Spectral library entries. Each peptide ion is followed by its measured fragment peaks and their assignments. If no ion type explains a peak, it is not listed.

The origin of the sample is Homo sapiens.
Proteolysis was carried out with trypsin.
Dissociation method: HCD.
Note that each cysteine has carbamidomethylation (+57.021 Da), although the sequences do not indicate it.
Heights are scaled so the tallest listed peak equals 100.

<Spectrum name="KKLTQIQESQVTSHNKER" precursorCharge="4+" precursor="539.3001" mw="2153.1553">
<masses>101.072 110.072 129.103 175.120 216.099 230.115 356.741 436.225 485.755 535.043 535.295 546.302 549.789 582.364 593.304 599.391 648.824 649.317 657.828 683.359 712.852 713.346 721.855 770.391 854.412 871.442</masses>
<heights>18 21 100 12 12 8 9 19 18 8 13 17 8 8 40 23 13 15 72 11 16 43 31 17 46 28</heights>
<label>"imm(Q)" "imm(H)" "b2^2" "y1" "SQ internal" "TQ internal" "b6^2" "y7^2" "y8^2" "precursor-17^4" "precursor-17^4 M+1" "y4" "y9^2" "b5-17" "y10^2" "b5" "y11-18^2" "y11-17^2" "y11^2" "y5" "y12-18^2" "y12-17^2" "y12^2" "y6" "y7-17" "y7"</label>
</Spectrum>
Certainty: 0.99

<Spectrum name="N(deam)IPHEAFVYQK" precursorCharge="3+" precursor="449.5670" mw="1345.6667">
<masses>110.072 120.082 129.103 130.087 136.077 147.114 201.125 207.126 229.120 235.121 257.163 258.146 267.111 275.173 292.131 338.148 348.159 364.163 435.202 438.237 502.752 511.263 537.309 550.781 559.788 582.270 663.317 681.340 684.375 755.415 810.385 866.441 884.458 1021.521</masses>
<heights>7 7 10 8 11 13 100 6 7 33 4 9 5 5 6 2 2 6 5 17 3 28 6 6 36 8 3 10 5 8 2 2 21 3</heights>
<label>"imm(H)" "imm(F)" "y1-18" "y1-17" "imm(Y)" "y1" "a2" "PH-28 internal" "b2" "PH internal" "y2-18" "y2-17" "HE internal" "y2" "YQ internal" "HEA internal" "EAF internal" "PHE internal" "PHEA internal" "y3" "y8-17^2" "y8^2" "y4" "y9-18^2" "y9^2" "PHEAF internal" "b6" "PHEAFV internal" "y5" "y6" "b7" "y7-18" "y7" "y8"</label>
</Spectrum>
Certainty: 0.99

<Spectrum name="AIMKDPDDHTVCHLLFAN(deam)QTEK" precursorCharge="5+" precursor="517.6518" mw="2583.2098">
<masses>102.055 104.053 110.072 120.081 129.102 130.086 147.113 157.134 173.129 185.128 201.124 258.144 260.143 375.169 377.203 488.235 505.262 507.558 545.255 559.291 582.950 620.290 691.324 760.834 821.372 838.396 951.481</masses>
<heights>25 19 31 100 82 18 41 89 18 36 36 12 14 15 42 21 14 13 21 14 18 25 19 23 11 30 15</heights>
<label>"imm(E)" "imm(M)" "imm(H)" "imm(F)" "y1-18" "y1-17" "y1" "a2" "TV-28 internal" "b2" "TV internal" "y2-18" "MK internal" "MKD internal" "y3" "y4-17" "y4" "b13^3" "b14^3" "b5" "b15^3" "y5" "y6" "b13^2" "y7-17" "y7" "y8"</label>
</Spectrum>
Certainty: 0.95

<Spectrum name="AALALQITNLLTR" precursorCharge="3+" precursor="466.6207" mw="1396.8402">
<masses>115.087 143.082 157.134 158.093 175.119 185.129 187.145 197.129 214.155 215.140 216.099 242.150 256.166 259.141 276.167 298.213 299.209 313.188 327.203 329.182 369.250 372.227 389.251 412.294 426.272 440.288 470.782 502.335 551.317 568.346 599.350 616.379 699.420 700.405 717.427 812.503 813.488 830.513 941.542 958.567</masses>
<heights>35 26 33 8 41 37 5 11 7 9 15 30 60 13 48 7 17 19 46 12 5 8 84 16 16 27 9 58 6 13 18 100 3 18 92 7 14 42 14 11</heights>
<label>"a2" "b2" "AL-28 internal" "y1-17" "y1" "AL internal" "IT-28 internal" "IT-18 internal" "LQ-28 internal" "IT internal" "TN internal" "LQ internal" "b3" "y2-17" "y2" "LAL internal" "a4" "ALQ internal" "b4" "ITN internal" "ALAL internal" "y3-17" "y3" "a5" "LALQ internal" "b5" "y8-18^2" "y4" "b6-17" "b6" "y5-17" "y5" "y6-18" "y6-17" "y6" "y7-18" "y7-17" "y7" "y8-17" "y8"</label>
</Spectrum>
Certainty: 0.99

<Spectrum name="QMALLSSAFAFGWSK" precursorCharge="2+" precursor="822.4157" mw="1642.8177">
<masses>129.102 130.086 147.113 159.091 201.124 203.085 216.134 232.111 234.145 242.096 243.079 260.106 313.133 314.116 316.169 331.143 416.234 420.224 426.217 427.201 429.252 444.228 477.246 529.318 539.302 540.287 557.312 624.315 626.332 627.319 695.351 713.364 784.405 813.412 842.419 913.456 931.470 1000.489 1069.507 1087.521 1182.601 1200.605 1313.688 1384.728</masses>
<heights>4 3 4 3 3 4 4 11 18 11 5 25 15 21 11 44 4 10 22 52 6 19 30 4 11 17 9 24 5 9 23 2 4 36 29 24 3 35 5 100 3 50 15 20</heights>
<label>"y1-18" "y1-17" "y1" "imm(W)" "LS internal" "MA internal" "y2-18" "a2" "y2" "b2-18" "b2-17" "b2" "b3-18" "b3-17" "MAL internal" "b3" "a4" "y3" "b4-18" "b4-17" "MALL internal" "b4" "y4" "a5" "b5-18" "b5-17" "b5" "y5" "b6-18" "b6-17" "y6" "b7-18" "b8-18" "precursor-18^2" "y7" "y8" "b9-18" "y9" "y10-18" "y10" "y11-18" "y11" "y12" "y13"</label>
</Spectrum>
Certainty: 0.99